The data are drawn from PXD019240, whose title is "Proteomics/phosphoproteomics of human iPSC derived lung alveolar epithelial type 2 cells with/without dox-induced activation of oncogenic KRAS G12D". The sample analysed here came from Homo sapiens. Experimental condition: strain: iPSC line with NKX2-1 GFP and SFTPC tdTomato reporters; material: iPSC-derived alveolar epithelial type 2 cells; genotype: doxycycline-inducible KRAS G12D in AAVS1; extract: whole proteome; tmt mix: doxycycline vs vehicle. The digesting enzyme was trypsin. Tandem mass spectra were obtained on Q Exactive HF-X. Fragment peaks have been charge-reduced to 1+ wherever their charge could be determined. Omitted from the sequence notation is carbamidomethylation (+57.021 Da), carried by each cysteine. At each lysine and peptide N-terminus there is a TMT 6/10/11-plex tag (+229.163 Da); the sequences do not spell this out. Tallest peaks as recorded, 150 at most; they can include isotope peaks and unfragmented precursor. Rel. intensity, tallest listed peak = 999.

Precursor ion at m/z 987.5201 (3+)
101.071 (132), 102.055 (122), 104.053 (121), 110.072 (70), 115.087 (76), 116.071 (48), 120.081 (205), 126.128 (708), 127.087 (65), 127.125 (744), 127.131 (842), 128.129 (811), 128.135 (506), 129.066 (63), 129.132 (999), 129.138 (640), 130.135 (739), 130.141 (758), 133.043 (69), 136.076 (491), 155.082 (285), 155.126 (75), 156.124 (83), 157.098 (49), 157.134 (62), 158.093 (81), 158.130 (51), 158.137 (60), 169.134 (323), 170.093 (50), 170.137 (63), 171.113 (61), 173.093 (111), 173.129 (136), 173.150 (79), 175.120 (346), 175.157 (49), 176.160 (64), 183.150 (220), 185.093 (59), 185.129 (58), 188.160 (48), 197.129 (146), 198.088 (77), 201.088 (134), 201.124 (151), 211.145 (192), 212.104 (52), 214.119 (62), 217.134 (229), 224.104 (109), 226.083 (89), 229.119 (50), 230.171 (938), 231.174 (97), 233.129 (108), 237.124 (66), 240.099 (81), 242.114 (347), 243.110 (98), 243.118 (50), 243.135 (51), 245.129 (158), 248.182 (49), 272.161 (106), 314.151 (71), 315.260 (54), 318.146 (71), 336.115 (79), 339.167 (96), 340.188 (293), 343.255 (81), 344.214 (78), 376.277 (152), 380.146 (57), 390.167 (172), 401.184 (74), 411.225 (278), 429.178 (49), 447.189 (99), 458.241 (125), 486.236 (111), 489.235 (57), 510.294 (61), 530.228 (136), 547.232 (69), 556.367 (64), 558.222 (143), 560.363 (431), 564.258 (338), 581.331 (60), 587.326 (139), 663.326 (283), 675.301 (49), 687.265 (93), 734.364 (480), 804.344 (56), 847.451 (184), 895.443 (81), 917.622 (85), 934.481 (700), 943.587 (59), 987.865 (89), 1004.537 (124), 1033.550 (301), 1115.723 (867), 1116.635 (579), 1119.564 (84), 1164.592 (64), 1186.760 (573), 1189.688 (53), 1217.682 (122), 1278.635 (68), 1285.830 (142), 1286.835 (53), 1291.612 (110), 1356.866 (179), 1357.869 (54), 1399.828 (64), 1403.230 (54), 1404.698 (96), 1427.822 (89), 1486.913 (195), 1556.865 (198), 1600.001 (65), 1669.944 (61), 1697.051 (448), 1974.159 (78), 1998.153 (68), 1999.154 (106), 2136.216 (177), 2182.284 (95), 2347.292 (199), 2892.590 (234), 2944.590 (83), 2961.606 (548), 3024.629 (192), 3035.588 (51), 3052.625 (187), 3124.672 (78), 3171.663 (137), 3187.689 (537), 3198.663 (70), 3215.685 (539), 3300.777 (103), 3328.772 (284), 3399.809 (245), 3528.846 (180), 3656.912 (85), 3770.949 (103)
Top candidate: LEDKGDTPLELGDDCSLALVWR
ID confidence: 90%
Mods: only the fixed ones; Molecular formula: C124[13C]8H212N30[15N]2O42S; Error: +0.6 ppm; Share of listed intensity explained: 36%; Backbone bonds with an ion: 10 of 21; Species: Homo sapiens; Order not fixed by the main ion series: E2-D3, K4-D6, P8-L9, G12-D13, C15-W21
Matched peaks: 175.120 = y1, 1004.537 = y8, 1119.564 = y9, 1291.612 = y11, 1404.698 = y12, 343.255 = b1, 587.326 = b3, 1116.635 = b6, 1217.682 = b7, 1427.822 = b9, 1556.865 = b10, 1669.944 = b11, 158.093 = y1-17, 315.260 = a1, 1189.688 = a7, 1399.828 = a9, 102.055 = imm E, 133.043 = imm C(cam), 230.171 = cleaved tag, 126.128 = reporter ion, 127.125 = reporter ion, 127.131 = reporter ion, 128.129 = reporter ion, 128.135 = reporter ion, 129.132 = reporter ion, 129.138 = reporter ion, 130.135 = reporter ion, 130.141 = reporter ion, 231.174 = cleaved tag M+1